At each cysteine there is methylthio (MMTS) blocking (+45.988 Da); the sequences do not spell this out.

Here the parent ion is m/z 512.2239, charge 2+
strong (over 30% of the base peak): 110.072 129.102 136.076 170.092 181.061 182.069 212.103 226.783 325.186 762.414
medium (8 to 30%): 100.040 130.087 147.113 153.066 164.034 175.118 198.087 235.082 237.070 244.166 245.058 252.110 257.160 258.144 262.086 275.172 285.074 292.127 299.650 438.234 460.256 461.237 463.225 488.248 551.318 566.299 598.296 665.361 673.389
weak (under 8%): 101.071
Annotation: 110.072 (H immonium); 129.102 (y1-H2O); 130.087 (y1-NH3); 136.076 (Y immonium); 147.113 (y1); 257.160 (y3-H2O); 258.144 (y3-NH3); 275.172 (y3); 285.074 (a2); 299.650 (y6++); 461.237 (y5); 598.296 (y6)
Ranked matches:
1) YCLHGEAGK 0.99
Chemical formula: C43H66N12O13S2 | Precursor mass error: +1.8 ppm | Explained intensity: 31% | Bonds covered: 4 of 8 | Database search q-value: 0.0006 | Source protein: Sister chromatid cohesion protein PDS5 homolog A (PDS5A, Q29RF7) | Organism: Homo sapiens | Residues the ladder does not order: Y1-L3, G5-E6, A7-G8

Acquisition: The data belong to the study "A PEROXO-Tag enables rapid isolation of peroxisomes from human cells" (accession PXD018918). Source organism: Homo sapiens. The sample: strain: HEK293T; material: whole-cell lysate; extract: none (whole-cell digest); pool: Control-PEROXO and HA-PEROXO cells combined, high pH fractionated. Digestion protease: trypsin. The measurements were made on Q Exactive HF-X.